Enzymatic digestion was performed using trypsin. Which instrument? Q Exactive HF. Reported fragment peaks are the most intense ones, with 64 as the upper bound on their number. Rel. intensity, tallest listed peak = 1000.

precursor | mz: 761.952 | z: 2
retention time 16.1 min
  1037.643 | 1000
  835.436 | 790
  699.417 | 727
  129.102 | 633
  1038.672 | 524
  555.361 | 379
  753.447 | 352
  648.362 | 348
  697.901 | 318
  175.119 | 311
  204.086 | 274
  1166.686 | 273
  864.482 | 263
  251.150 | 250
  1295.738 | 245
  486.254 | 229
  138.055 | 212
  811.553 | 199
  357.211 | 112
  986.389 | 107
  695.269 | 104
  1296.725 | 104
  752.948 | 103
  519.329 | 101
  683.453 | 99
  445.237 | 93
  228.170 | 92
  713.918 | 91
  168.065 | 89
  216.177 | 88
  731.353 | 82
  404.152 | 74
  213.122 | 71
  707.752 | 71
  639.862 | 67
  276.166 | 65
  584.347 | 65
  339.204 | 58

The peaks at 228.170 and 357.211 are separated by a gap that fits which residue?
Delta = 129.041; match: glutamate (E) (residue mass 129.043).

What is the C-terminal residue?
The residue is arginine (R).

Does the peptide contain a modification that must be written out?
Nope.

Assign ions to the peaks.
175.12 y1 +R; 555.36 y5; 683.45 y6 +K; 811.55 y7 +K; 1037.64 y9 +PE; 519.33 y9^2+; 1166.69 y10 +E; 1295.74 y11 +E; 648.36 y11^2+; 697.90 y12^2+ +V; 228.17 b2 +KV; 357.21 b3 +E; 486.25 b4 +E; 639.86 y11-NH3^2+; 339.20 b3-H2O; 752.95 prec-H2O^2+

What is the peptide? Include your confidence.
KVEEPEKKPLIGR
Confidence: 99%

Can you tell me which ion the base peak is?
Ion: y9. m/z: 1037.643. Corresponds to the last 9 residues (PEKKPLIGR), charge 1+.

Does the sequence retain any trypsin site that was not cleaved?
Missed cleavages: 2; C-terminal to K1 and K7.